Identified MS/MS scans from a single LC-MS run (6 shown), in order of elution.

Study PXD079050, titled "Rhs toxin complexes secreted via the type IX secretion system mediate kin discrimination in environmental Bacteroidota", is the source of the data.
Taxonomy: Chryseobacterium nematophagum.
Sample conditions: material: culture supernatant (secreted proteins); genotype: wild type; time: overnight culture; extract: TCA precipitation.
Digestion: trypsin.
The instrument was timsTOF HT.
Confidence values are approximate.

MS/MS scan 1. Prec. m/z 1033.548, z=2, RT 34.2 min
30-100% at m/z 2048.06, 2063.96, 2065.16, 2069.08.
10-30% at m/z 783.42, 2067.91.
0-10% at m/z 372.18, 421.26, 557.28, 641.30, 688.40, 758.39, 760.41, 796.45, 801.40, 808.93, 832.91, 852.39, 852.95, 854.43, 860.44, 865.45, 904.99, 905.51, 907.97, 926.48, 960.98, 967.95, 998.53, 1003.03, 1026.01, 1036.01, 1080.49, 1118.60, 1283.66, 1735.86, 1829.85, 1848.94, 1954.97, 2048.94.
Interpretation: EELGKNILTHEDVDAAIAK
Probability correct: 0.90
Modifications: none | Monoisotopic mass: 2065.0691 Da | Residues the ladder does not order: E1-L3, G4-K5, N6-T9, H10-A15, A18-K19
Ion assignments: 1735.86 (b16); 1848.94 (b17); 372.18 (b3); 832.91 (b15++); 557.28 (b5); 998.53 (b9); 1118.60 (b10-NH3)

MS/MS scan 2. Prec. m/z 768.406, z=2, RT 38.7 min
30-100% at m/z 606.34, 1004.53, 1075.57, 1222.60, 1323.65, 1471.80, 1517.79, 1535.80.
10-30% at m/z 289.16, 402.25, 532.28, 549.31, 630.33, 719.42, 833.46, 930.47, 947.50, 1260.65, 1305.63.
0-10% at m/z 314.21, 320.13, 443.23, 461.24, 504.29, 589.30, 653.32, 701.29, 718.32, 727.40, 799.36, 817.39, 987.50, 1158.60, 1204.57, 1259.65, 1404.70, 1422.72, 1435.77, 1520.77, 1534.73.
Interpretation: LVTM[Oxidation]AGNNLGFIGGR
Probability correct: 0.99
Modifications: oxidation on M4 | Monoisotopic mass: 1534.7926 Da | Residues the ladder does not order: G13-R15
Ion assignments: 1323.65 (y13); 1535.80 (precursor); 606.34 (y6); 1075.57 (y11); 1004.53 (y10); 1222.60 (y12); 719.42 (y7); 833.46 (y8); 289.16 (y3); 947.50 (y9); 402.25 (y4); 549.31 (y5); 1305.63 (y13-H2O); 532.28 (b5); 930.47 (b9); 1422.72 (y14); 653.32 (y13-H2O++); 1158.60 (y12-CH4SO); 817.39 (b8); 314.21 (b3); 320.13 (TM[Oxidation]A internal); 504.29 (a5); 1404.70 (y14-H2O); 443.23 (b4-H2O); 589.30 (b6); 1259.65 (y13-CH4SO); 461.24 (b4); 987.50 (b10)

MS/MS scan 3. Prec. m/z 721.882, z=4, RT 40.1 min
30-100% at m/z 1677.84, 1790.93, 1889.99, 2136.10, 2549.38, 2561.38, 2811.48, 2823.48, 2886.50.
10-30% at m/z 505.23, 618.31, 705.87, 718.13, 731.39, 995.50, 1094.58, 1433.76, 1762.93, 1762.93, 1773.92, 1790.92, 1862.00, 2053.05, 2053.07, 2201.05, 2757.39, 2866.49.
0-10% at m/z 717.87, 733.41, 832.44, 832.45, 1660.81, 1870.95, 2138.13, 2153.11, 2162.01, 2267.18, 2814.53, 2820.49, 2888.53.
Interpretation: KAIELKPDM[Oxidation]ANAHQNLVYTIIGDDAK
Probability correct: 0.90
Modifications: oxidation on M9 | Monoisotopic mass: 2883.4800 Da | Residues the ladder does not order: K1-N15, G22-K26
Ion assignments: 1889.99 (b17); 1677.84 (b15); 2136.10 (b19-H2O); 995.50 (y9); 618.31 (y6); 731.39 (y7); 1762.93 (a16); 1790.92 (b16); 505.23 (y5); 1862.00 (a17); 1094.58 (y10); 2053.05 (b18); 832.44 (y8); 2267.18 (b20); 1660.81 (b15-NH3)

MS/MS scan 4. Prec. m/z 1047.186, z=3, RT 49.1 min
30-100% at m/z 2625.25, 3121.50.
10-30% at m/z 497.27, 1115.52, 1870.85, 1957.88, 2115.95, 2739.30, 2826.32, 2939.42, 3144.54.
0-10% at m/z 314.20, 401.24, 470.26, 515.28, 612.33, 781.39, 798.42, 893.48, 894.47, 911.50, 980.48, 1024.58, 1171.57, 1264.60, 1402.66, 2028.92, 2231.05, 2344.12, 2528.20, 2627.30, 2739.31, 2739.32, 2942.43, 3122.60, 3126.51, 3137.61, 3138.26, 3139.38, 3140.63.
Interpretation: SILSNPWILSASPEGWHSDGTNHYTITR
Probability correct: 0.90
Modifications: none | Monoisotopic mass: 3138.5159 Da | Residues the ladder does not order: S1-I2, P13-H17, S18-R28
Ion assignments: 2625.25 (y23); 2115.95 (y19); 2739.30 (y24); 1957.88 (y17); 497.27 (b5-H2O); 2826.32 (y25); 1870.85 (y16); 2939.42 (y26); 911.50 (b8); 515.28 (b5); 2028.92 (y18); 2528.20 (y22); 1264.60 (y11); 980.48 (y26+++); 1024.58 (b9); 798.42 (b7); 893.48 (b8-H2O); 314.20 (b3); 894.47 (b8-NH3); 401.24 (b4); 1171.57 (y21++); 612.33 (b6); 781.39 (b7-NH3)

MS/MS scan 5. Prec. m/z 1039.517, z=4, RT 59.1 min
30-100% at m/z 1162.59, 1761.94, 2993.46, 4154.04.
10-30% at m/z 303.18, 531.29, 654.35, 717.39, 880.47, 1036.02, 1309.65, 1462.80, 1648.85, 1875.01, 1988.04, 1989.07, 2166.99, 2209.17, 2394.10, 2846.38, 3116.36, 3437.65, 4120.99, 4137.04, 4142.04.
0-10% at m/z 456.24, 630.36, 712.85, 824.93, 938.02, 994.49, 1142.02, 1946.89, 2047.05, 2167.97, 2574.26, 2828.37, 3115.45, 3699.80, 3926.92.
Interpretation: TIENPTPGKVQNALGQIINGYYDSGTNFPANYSIDVQR
Probability correct: 0.90
Modifications: none | Monoisotopic mass: 4154.0345 Da | Residues the ladder does not order: T1-Q16, G20-Y21, Y22-S24, G25-N27, P29-A30, I34-V36, Q37-R38
Ion assignments: 1162.59 (y10); 2993.46 (b28); 1761.94 (b17); 1309.65 (y11); 880.47 (y7); 717.39 (y6); 2846.38 (b27); 1989.07 (b19); 1648.85 (b16); 1875.01 (b18); 2394.10 (y21); 303.18 (y2); 2166.99 (y19); 2209.17 (b21); 1946.89 (y17); 2828.37 (b27-H2O); 630.36 (y5); 824.93 (b16++); 938.02 (b18++); 2574.26 (b24); 456.24 (IDVQ internal); 994.49 (y8)

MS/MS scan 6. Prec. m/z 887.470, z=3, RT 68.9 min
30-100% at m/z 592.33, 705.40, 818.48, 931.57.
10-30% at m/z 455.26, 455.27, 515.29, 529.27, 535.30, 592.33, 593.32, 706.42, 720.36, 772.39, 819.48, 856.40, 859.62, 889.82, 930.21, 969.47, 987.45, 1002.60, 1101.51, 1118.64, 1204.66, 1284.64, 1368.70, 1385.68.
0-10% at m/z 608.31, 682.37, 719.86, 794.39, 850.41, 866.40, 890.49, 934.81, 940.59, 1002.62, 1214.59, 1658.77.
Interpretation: GVGQITESDVNLATASDAIIIGFNVR
Probability correct: 0.90
Modifications: none | Monoisotopic mass: 2659.3817 Da | Residues the ladder does not order: G1-I5, T6-S8, D9-A13, S16-D17, F23-R26
Ion assignments: 705.40 (y6); 818.48 (y7); 592.33 (y5); 931.57 (y8); 1385.68 (b14); 969.47 (b10-NH3); 1284.64 (b13); 1204.66 (y11); 535.30 (y4); 772.39 (b8); 455.26 (b5); 1658.77 (b17); 1002.62 (y9)